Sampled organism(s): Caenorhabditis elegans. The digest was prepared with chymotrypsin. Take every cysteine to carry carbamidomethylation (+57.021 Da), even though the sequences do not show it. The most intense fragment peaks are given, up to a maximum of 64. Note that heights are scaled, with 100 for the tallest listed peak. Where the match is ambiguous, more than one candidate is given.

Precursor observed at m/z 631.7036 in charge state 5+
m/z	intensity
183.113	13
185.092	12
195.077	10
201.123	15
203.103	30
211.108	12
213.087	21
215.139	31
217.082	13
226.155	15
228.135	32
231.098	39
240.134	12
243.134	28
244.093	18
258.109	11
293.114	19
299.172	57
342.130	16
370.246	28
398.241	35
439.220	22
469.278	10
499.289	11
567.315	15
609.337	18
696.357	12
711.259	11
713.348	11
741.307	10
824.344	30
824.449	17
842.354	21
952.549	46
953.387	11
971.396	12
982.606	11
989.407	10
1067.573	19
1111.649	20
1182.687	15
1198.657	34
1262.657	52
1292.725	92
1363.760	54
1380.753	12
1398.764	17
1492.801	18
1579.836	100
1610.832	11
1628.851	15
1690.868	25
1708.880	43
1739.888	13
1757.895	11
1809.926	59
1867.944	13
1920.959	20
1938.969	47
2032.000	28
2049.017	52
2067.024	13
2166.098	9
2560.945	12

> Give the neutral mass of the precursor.
Neutral mass: 3153.482 Da; formula: (m/z − 1.00728) × 5.

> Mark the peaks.
439.220: y3
567.315: y4
696.357: y5
824.449: y6
952.549: y7
1067.573: y8
1292.725: y10
1363.760: y11
1492.801: y12
1579.836: y13
1708.880: y14
1809.926: y15
1938.969: y16
2067.024: y17
2166.098: y18
243.134: b2
989.407: b9
293.114: y2-H2O
211.108: y3-H2O++
1690.868: y14-H2O
1920.959: y16-H2O
2049.017: y17-H2O
741.307: b7-H2O
842.354: b8-H2O
971.396: b9-H2O
215.139: a2
185.092: internal TT-H2O
203.103: internal TT
213.087: internal TE-H2O
217.082: internal ES
226.155: internal PK
228.135: internal VQ
231.098: internal TE
244.093: internal EN
258.109: internal QE
469.278: internal PKDK

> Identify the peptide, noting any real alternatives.
IENEDGTTEVQETESEAPKDKKEKKEY
Estimated confidence: 0.99
Could also be: none

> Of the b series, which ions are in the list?
b2 and b9.

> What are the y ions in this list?
y3, y4, y5, y6, y7, y8, y10, y11, y12, y13, y14, y15, y16, y17 and y18.